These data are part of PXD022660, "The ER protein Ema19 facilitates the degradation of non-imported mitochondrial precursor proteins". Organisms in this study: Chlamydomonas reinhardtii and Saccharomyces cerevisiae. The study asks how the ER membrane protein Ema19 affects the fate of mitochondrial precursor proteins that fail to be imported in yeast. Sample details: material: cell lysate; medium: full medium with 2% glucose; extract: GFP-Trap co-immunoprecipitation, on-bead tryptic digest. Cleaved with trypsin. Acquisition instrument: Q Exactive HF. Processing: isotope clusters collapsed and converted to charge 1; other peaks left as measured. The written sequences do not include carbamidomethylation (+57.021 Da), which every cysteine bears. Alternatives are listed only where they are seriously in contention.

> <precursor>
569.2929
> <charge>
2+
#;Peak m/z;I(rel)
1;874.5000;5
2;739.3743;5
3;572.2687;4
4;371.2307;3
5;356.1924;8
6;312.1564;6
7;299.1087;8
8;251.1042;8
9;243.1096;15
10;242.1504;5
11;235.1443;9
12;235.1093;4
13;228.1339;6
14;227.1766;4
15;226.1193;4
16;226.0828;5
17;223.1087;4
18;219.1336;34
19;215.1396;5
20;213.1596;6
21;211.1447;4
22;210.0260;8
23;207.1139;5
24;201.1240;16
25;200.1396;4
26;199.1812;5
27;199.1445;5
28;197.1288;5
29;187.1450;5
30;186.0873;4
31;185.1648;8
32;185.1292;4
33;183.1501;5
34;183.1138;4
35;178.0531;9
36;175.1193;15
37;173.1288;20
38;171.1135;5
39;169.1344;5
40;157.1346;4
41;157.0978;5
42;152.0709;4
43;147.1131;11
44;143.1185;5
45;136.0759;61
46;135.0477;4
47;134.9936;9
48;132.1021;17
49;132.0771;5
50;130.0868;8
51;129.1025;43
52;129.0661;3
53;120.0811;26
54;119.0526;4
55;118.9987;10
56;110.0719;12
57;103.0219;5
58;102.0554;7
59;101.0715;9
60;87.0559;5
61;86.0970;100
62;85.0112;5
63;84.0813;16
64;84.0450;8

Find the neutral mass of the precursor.
In daltons, 1136.571, from (m/z − 1.00728) × 2.

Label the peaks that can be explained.
y1 = 132.1021; y2 = 219.1336; b2 = 243.1096; b3 = 356.1924; b5 = 572.2687; y2-H2O = 201.1240; b2-NH3 = 226.0828; a1 = 87.0559; internal IA-CO = 157.1346; internal IA = 185.1292; internal AY-CO = 207.1139; internal YS-CO = 223.1087; internal AY = 235.1093; internal QL = 242.1504; internal YS = 251.1042; Imm-E-H2O = 84.0450; Imm-L/I = 86.0970; Imm-Q = 101.0715; Imm-E = 102.0554; Imm-Y = 136.0759

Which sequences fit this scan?
NQLESIAYSL - near certain, 98%